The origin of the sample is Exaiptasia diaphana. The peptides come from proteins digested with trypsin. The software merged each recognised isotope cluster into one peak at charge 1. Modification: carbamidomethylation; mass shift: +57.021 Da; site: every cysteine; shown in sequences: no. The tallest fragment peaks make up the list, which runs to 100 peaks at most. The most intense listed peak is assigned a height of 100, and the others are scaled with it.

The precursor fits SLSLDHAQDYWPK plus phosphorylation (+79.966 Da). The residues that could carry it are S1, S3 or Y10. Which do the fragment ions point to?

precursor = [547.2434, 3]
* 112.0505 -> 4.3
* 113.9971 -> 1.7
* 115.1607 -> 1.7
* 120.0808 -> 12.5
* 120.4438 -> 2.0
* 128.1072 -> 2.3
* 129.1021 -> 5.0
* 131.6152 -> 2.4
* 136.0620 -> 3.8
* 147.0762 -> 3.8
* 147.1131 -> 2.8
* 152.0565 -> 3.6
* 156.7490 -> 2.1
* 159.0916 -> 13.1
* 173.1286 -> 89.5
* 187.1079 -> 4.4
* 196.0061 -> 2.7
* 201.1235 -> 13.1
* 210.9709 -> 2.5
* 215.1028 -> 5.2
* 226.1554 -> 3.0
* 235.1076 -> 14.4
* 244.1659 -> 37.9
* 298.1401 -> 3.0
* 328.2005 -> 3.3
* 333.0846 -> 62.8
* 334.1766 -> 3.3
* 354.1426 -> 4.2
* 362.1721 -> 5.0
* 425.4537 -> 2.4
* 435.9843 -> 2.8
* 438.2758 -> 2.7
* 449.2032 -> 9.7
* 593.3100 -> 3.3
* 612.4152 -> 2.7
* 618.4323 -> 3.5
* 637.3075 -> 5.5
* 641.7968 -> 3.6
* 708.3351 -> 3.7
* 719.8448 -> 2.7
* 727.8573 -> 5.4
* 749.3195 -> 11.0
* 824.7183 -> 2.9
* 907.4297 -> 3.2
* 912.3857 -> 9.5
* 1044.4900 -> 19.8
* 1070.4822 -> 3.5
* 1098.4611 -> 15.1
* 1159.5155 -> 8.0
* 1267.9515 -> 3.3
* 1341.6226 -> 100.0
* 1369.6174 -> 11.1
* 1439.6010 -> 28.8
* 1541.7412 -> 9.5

The site turns out to be S3: SLS(ph)LDHAQDYWPK. b2 at 201.1235 and y11 at 1439.6010 will fit S3 but will not fit S1. S3 fits y5 at 708.3351, y8 at 1044.4900 and y9 at 1159.5155; the alternative, Y10, fails to.

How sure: 99%
Annotated peaks: 129.1021 [y1-H2O], 147.1131 [y1], 159.0916 [Imm-W], 173.1286 [a2], 201.1235 [b2], 226.1554 [y2-H2O], 244.1659 [y2], 593.3100 [y4], 708.3351 [y5], 727.8573 [y12-H3PO4^2+], 907.4297 [y7], 1044.4900 [y8], 1159.5155 [y9], 1341.6226 [y11-H3PO4], 1439.6010 [y11]